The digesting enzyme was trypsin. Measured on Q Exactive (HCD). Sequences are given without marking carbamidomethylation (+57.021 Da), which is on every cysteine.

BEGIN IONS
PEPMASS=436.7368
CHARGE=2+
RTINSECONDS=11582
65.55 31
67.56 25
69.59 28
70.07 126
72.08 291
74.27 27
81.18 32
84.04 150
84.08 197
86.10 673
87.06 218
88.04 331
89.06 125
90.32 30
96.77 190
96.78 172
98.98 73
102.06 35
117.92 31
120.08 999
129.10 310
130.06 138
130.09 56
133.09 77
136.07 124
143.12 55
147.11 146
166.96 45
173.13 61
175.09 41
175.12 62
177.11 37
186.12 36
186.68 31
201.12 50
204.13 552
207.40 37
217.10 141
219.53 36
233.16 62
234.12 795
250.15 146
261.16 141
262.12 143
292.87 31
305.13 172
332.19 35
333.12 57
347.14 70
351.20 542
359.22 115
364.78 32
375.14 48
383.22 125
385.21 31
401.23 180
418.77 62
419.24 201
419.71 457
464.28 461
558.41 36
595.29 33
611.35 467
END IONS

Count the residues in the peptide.
The peptide is 7 residues long.

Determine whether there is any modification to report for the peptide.
None to report.

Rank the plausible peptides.
1. NFFLFGK [high, 98%]

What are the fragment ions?
imm. K-NH3 (84.08) | imm. L/I (86.10) | a1 (87.06) | imm. F (120.08) | y1-H2O (129.10) | y1-NH3 (130.09) | y1 (147.11) | y2-H2O (186.12) | y2 (204.13) | int FL-CO (233.16) | a2 (234.12) | int FL (261.16) | b2 (262.12) | y3 (351.20) | y4 (464.28) | y5 (611.35)

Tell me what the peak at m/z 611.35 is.
m/z 611.35: y5, the last 5 residues (FLFGK), charge 1+.

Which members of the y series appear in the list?
y1, y2, y3, y4 and y5.

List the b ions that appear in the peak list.
b2.

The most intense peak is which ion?
m/z 120.08: imm. F, the immonium ion of phenylalanine.